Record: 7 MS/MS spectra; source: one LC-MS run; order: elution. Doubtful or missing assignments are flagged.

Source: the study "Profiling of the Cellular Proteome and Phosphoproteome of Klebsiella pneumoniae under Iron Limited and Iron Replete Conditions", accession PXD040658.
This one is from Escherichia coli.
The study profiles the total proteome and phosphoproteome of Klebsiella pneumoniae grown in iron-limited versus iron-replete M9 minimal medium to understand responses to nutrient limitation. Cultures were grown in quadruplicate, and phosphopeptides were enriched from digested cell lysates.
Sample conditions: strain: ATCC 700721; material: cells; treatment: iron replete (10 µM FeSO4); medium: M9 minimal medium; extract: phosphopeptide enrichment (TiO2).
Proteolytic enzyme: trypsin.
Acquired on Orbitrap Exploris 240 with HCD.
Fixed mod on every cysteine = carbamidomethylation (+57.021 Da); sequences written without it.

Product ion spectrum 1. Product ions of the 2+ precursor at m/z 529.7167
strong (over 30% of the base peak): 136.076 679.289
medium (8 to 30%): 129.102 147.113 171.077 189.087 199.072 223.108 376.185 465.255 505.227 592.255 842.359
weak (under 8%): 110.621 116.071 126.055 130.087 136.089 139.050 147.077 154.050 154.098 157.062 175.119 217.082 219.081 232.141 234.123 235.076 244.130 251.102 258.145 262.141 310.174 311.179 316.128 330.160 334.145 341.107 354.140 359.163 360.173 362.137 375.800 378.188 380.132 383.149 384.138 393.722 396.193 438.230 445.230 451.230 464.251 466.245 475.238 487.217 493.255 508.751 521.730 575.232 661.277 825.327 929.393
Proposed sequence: ESYSSENDK, high, 99%
Peaks accounted for: {"y1": 147.113, "y2": 262.141, "y3": 376.185, "y4": 505.227, "y5": 592.255, "y6": 679.289, "y7": 842.359, "y8": 929.393, "b2": 217.082, "y1-H2O": 129.102, "y1-NH3": 130.087, "y2-H2O": 244.130, "y3-NH3": 359.163, "y4-H2O": 487.217, "y5-NH3": 575.232, "y6-H2O": 661.277, "y7-NH3": 825.327, "b2-H2O": 199.072, "b3-H2O": 362.137, "a2": 189.087, "SY-CO internal": 223.108, "SY internal": 251.102, "Y immonium": 136.076}

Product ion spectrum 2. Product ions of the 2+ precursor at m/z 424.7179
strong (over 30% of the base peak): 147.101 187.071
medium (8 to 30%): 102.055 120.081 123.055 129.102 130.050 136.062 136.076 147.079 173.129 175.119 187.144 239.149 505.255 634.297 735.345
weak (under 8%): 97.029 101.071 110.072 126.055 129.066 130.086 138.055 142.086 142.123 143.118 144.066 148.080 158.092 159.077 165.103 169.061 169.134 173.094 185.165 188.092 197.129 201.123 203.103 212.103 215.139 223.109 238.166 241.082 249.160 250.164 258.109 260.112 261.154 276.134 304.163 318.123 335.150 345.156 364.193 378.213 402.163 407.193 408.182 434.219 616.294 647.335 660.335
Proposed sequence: ITEAVCR, high, 99%
Peaks accounted for: {"y1": 175.119, "y2": 335.150, "y3": 434.219, "y4": 505.255, "y5": 634.297, "y6": 735.345, "b2": 215.139, "y1-NH3": 158.092, "y2-NH3": 318.123, "b2-H2O": 197.129, "a2": 187.144, "E immonium": 102.055}

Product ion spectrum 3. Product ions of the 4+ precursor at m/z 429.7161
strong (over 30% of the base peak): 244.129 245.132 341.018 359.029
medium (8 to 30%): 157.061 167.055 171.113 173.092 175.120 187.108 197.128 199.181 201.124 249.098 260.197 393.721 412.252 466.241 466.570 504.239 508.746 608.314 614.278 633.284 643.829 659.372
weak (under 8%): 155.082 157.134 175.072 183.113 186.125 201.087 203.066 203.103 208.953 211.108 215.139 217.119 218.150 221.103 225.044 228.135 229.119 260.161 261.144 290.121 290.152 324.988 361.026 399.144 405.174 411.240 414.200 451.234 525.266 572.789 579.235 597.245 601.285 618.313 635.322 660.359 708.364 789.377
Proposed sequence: SDVQAAKDDAARANQR, fairly high, 90%
Peaks accounted for: {"y1": 175.120, "y7(2+)": 393.721, "y8(2+)": 451.234, "y9(2+)": 508.746, "y10(2+)": 572.789, "y11(2+)": 608.314, "y12(2+)": 643.829, "b2": 203.066, "y12-NH3(2+)": 635.322, "a2": 175.072}
Probably co-isolated: AGVEVDDR (2+, m/z 430.71): b3 228.135, y3 405.174, y4 504.239, y5 633.284, y7 789.377

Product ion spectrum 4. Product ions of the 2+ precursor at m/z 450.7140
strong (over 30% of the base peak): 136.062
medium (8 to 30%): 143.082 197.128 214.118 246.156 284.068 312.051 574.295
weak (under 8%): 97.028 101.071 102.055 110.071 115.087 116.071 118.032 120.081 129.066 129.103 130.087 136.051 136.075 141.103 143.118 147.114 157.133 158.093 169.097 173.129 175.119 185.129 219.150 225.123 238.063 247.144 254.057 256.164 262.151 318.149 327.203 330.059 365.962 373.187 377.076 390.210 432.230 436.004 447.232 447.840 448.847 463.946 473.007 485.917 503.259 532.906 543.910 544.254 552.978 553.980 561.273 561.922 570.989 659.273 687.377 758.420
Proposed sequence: (pyro)-QLDNGQSR, high, 99%
Peaks accounted for: {"y1": 175.119, "y2": 262.151, "y3": 390.210, "y4": 447.232, "y5": 561.273, "b2": 225.123, "y1-NH3": 158.093, "y3-NH3": 373.187, "y6-NH3": 659.273, "a2": 197.128, "Q immonium": 101.071}
Probably co-isolated: AAALAAADAR (2+, m/z 450.75): b2 143.082, b3 214.118, y2 246.156, b4 327.203, y5 503.259, y6 574.295, y7 687.377, y8 758.420

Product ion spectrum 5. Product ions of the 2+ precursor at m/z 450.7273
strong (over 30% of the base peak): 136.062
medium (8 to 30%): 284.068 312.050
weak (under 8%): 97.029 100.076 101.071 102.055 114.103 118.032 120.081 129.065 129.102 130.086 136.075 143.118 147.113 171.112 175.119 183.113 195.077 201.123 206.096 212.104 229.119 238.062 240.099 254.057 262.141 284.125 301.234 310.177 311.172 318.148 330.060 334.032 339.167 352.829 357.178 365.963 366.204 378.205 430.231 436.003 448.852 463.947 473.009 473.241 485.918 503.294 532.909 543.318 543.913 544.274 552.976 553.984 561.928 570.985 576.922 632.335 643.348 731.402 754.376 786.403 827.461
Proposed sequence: EQVAYYK, fairly high, 90%
Peaks accounted for: {"y1": 147.113, "y2": 310.177, "y3": 473.241, "y4": 544.274, "y5": 643.348, "b3": 357.178, "y1-H2O": 129.102, "y1-NH3": 130.086, "y6-NH3": 754.376, "b2-H2O": 240.099, "b3-H2O": 339.167, "a1": 102.055, "Q immonium": 101.071, "Y immonium": 136.075}

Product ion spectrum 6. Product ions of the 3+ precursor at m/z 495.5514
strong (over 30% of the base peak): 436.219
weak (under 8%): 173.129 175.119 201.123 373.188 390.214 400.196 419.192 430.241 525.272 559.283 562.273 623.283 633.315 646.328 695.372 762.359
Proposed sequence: AADM(ox)TGADIEAM(ox)TR, low, 60%; else something unlisted, low, 40%
Peaks accounted for: {"y1": 175.119, "y5": 623.283, "y4-CH4SO": 430.241, "y5-CH4SO": 559.283}

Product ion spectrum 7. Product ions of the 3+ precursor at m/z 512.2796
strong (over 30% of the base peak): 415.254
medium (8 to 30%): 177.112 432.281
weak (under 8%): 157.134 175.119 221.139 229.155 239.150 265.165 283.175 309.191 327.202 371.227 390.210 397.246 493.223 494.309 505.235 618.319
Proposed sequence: ALYKNVEVLDSGAR, fairly high, 90%
Peaks accounted for: {"y1": 175.119, "y4": 390.210, "y5": 505.235, "y6": 618.319, "a2": 157.134}